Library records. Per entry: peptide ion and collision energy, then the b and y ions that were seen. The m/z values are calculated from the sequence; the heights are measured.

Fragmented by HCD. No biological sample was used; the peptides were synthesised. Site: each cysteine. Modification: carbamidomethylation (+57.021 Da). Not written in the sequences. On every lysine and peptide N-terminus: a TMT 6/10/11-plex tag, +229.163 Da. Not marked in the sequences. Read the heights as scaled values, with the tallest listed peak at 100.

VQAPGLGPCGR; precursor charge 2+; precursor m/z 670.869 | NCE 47
175.119 37 y1+
232.140 17 y2+
329.239 100 b1+
392.171 3 y3+
457.297 96 b2+
489.224 12 y4+
528.334 41 b3+
546.245 15 y5+
625.387 3 b4+
659.329 4 y6+
682.409 26 b5+
716.351 5 y7+
795.493 5 b6+
813.404 22 y8+
852.514 7 b7+
884.441 7 y9+
1012.499 6 y10+

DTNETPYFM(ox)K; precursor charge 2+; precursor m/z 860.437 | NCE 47
345.197 100 b1+
376.276 42 y1+
446.245 36 b2+
523.311 1 y2+
560.288 62 b3+
688.342 4 y9++
689.330 68 b4+
790.378 28 b5+
887.431 3 b6+
1050.494 3 b7+

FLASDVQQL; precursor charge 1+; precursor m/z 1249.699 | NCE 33
260.160 1 y2+
377.239 34 b1+
490.323 31 b2+
561.360 30 b3+
648.392 14 b4+
763.419 100 b5+
862.487 29 b6+
873.468 1 y8+
990.546 26 b7+
1118.604 12 b8+

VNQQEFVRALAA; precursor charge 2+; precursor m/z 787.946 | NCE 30
329.239 82 b1+
443.282 22 b2+
501.314 13 y5+
571.340 18 b3+
600.383 8 y6+
615.843 60 b8++
651.362 33 b9++
699.399 15 b4+
707.904 88 b10++
743.422 100 b11++
747.451 40 y7+
828.441 47 b5+
876.494 14 y8+
975.510 29 b6+
1004.552 19 y9+
1074.578 19 b7+
1132.611 14 y10+
1246.654 70 y11+

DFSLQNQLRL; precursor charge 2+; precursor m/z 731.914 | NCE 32
345.197 78 b1+
401.287 10 y3+
492.266 21 b2+
579.298 24 b3+
643.389 14 y5+
666.367 100 b9++
692.382 43 b4+
771.447 16 y6+
820.440 53 b5+
884.531 15 y7+
934.483 26 b6+
971.563 26 y8+
1062.542 17 b7+
1118.632 57 y9+
1175.626 15 b8+

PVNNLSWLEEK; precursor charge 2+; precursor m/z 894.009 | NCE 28
327.223 4 b1+
376.276 100 y1+
426.291 58 b2+
505.318 67 y2+
540.334 32 b3+
634.361 41 y3+
654.377 38 b4+
747.445 37 y4+
767.461 52 b5+
854.493 33 b6+
933.524 26 y5+
1020.556 36 y6+
1040.573 17 b7+
1133.640 11 y7+
1153.657 12 b8+
1247.683 7 y8+
1282.699 14 b9+
1361.726 15 y9+
1411.742 14 b10+

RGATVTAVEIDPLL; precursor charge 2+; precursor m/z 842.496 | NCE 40
132.102 2 y1+
245.186 21 y2+
342.239 21 y3+
386.271 11 b1+
443.769 100 b7++
457.266 3 y4+
493.303 48 b8++
514.330 2 b3+
557.825 81 b9++
570.350 3 y5+
614.367 6 b10++
615.378 4 b4+
671.880 36 b11++
714.446 7 b5+
798.461 15 y7+
815.494 12 b6+
869.498 14 y8+
886.531 38 b7+
985.599 13 b8+
1069.614 3 y10+
1114.642 41 b9+
1227.726 3 b10+
1298.720 2 y13+
1342.753 30 b11+

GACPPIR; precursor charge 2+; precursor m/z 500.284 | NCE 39
175.119 51 y1+
287.192 5 b1+
288.203 2 y2+
358.229 14 b2+
482.309 16 y4+
518.259 100 b3+
615.312 9 b4+
642.339 5 y5+
712.365 2 b5+
713.376 4 y6+
825.449 10 b6+